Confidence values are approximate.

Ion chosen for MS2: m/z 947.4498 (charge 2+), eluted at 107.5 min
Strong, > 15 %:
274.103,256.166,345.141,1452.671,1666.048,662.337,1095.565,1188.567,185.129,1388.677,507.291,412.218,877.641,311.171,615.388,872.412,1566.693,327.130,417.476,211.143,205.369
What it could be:
- ALAAFQEVAGYQHDM[Oxidation]AR (weak, 60%)
Neutral mass: 1892.885 Da
Ions assigned:
- 256.166: b(3)
- 185.129: b(2)

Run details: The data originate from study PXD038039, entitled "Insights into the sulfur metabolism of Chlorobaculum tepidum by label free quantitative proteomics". The specimen is from Chlorobaculum tepidum TLS. Recorded for this sample: material: whole cell lysate; time: 40 hours post incubation. Cleavage enzyme: trypsin. The peptide ions were fragmented by HCD.